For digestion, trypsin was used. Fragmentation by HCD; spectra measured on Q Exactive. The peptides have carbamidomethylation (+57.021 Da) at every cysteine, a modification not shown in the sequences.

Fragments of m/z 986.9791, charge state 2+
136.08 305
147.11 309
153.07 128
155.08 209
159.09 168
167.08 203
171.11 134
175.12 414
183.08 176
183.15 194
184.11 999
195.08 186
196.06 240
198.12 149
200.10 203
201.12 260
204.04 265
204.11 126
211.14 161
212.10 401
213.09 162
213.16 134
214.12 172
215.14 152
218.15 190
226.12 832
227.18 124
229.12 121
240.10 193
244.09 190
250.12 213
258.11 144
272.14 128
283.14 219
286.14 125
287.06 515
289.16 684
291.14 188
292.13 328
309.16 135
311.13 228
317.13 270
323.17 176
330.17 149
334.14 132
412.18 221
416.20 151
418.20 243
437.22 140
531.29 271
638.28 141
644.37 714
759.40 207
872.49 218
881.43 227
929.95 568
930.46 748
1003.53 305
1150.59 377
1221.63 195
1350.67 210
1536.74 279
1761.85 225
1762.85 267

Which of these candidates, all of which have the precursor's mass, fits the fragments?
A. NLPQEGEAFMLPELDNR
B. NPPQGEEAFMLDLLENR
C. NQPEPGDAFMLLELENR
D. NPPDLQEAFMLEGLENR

Best fit: B

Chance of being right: 99%
Annotation: 175.12 y1 | 184.11 a2 | 195.08 b2-NH3 | 198.12 int(PQ-CO) | 201.12 int(LD-CO) | 212.10 b2 | 226.12 int(PQ) | 227.18 int(LL) | 229.12 int(LD) | 244.09 int(EN) | 272.14 y2-NH3 | 283.14 int(PQG) | 289.16 y2 | 291.14 b3-H2O | 292.13 b3-NH3 | 309.16 b3 | 323.17 int(PPQ) | 412.18 int(PQGE) | 418.20 y3 | 437.22 b4 | 531.29 y4 | 638.28 int(PPQGEE) | 644.37 y5 | 759.40 y6 | 872.49 y7 | 881.43 y15++ | 929.95 y16++ | 930.46 y16++ isotope | 1003.53 y8 | 1150.59 y9 | 1221.63 y10 | 1350.67 y11 | 1536.74 y13 | 1761.85 y15 | 1762.85 y15 isotope